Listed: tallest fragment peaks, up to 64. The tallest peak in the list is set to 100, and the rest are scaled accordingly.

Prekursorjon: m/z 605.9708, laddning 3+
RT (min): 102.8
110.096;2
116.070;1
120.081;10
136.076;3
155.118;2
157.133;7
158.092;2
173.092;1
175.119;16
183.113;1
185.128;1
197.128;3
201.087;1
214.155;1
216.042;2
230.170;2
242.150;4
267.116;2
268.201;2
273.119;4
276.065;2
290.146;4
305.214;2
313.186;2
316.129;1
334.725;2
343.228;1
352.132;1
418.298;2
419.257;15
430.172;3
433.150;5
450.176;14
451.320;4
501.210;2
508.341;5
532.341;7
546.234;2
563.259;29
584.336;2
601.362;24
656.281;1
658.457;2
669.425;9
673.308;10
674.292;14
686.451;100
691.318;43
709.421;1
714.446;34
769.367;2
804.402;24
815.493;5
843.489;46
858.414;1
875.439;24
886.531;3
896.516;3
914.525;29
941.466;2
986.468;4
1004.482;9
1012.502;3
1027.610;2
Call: [TMTpro]-NLS[Phospho]LEAIQLC[Carbamidomethyl]DR
Est. probability: 0.99
Mods: a TMTpro tag on the N-terminus, phosphorylation on S3 and carbamidomethylation on C10; Monoisotopic mass: 1814.8922 Da; Matched intensity: 68%; Protein match: Phytanoyl-CoA hydroxylase-interacting protein-like (Phyhipl, Q6AYN4); Location: 22-33; Organism: Rattus norvegicus; Observed mass: 1814.891 Da; Order taken from the database: S3-L4
Assignments: b5-H3PO4 = 843.49, y5 = 691.32, b4-H3PO4 = 714.45, y4 = 563.26, b6-H3PO4 = 914.53, y7 = 875.44, y6 = 804.40, b3-H3PO4 = 601.36, y1 = 175.12, b1 = 419.26, y3 = 450.18, y5-NH3 = 674.29, y5-H2O = 673.31, y8 = 1004.48, b2 = 532.34, int. AI-CO = 157.13, y3-NH3 = 433.15, y8-H2O = 986.47, y2 = 290.15, y2-NH3 = 273.12, int. IQ = 242.15, b6 = 1012.50, b7-H3PO4 = 1027.61, y4-NH3 = 546.23, tag ion = 305.21, int. C[Carbamidomethyl]D = 276.07, b5 = 941.47, y1-NH3 = 158.09, int. AIQ = 313.19, int. AI = 185.13, int. EA-CO = 173.09, int. IQ-CO = 214.16, y7-NH3 = 858.41, int. EA = 201.09

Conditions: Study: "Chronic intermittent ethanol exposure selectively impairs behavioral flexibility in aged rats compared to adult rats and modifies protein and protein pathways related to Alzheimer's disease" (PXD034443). Organism of origin: Rattus norvegicus. Proteins were cut into peptides with trypsin. The instrument in this experiment was Q Exactive HF.